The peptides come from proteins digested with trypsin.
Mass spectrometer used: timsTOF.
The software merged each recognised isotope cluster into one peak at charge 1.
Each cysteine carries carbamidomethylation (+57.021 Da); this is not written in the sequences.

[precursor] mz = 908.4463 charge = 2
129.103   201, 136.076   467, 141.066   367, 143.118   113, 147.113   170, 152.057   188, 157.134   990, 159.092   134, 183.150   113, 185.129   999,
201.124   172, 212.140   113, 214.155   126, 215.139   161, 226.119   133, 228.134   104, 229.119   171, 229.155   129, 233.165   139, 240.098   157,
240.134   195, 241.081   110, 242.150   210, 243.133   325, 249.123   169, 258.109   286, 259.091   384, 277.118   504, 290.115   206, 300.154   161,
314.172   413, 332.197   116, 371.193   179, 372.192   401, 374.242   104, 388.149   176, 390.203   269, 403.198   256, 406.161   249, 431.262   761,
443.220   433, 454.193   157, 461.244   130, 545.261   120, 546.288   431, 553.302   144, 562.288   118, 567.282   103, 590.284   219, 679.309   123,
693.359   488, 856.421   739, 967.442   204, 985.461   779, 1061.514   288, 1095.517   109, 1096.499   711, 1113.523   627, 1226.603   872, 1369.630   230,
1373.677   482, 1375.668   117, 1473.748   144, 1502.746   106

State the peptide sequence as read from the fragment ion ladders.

For precursor m/z 908.4463 and charge 2+: neutral mass 1814.878 Da.

y ladder (C-terminus first), start = water + proton (19.018):
y1 147.113: +128.095 = K
y3 374.242: +227.129 = a gap consistent with A + R, or L/I + N, or Q + V
y4 431.262: +57.020 = G
y5 546.288: +115.026 = D
y6 693.359: +147.071 = F
y7 856.421: +163.062 = Y
y8 985.461: +129.040 = E
y9 1113.523: +128.062 = Q
y10 1226.603: +113.080 = L/I
y11 1373.677: +147.074 = F
From the end of the y ladder to the whole peptide (MH+): 442.21 = an unresolved gap

From the N-terminus, the b series, with one proton (1.007) as its origin:
b2 185.129: +184.122 = a gap consistent with A + L/I
b3 314.172: +129.043 = E
b4 443.220: +129.048 = maybe E
b5 590.284: +147.064 = F

Sequence with mass gaps: {184.122}E{129.048}FLQEYFDG{227.129}K. Read L as L or I.

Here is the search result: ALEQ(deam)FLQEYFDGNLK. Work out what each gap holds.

184.122 Da is AL, whose residues add up to 184.121.
129.048 Da is Q(deam), whose residues add up to 129.043.
227.129 Da is NL, whose residues add up to 227.127.
Whole peptide: calculated 1814.873 Da, measured 1814.878.

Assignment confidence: very strong
Ions assigned: 147.113 y1+, 374.242 y3+, 431.262 y4+, 546.288 y5+, 693.359 y6+, 856.421 y7+, 985.461 y8+, 1113.523 y9+, 1226.603 y10+, 1373.677 y11+, 185.129 b2+, 314.172 b3+, 443.220 b4+, 590.284 b5+, 129.103 y1-H2O+, 1095.517 y9-H2O+, 1096.499 y9-NH3+, 157.134 a2+, 562.288 a5+, 214.155 internal-LQ-CO, 215.139 internal-LE-CO, 228.134 internal-NL, 240.098 internal-QE-H2O, 241.081 internal-EQ(deam)-H2O, 242.150 internal-LQ, 243.133 internal-LE, 249.123 internal-Q(deam)F-CO, 258.109 internal-QE, 259.091 internal-EQ(deam), 277.118 internal-Q(deam)F, 371.193 internal-LQE, 388.149 internal-EQ(deam)F-H2O, 390.203 internal-Q(deam)FL, 406.161 internal-EQ(deam)F, 136.076 immonium Y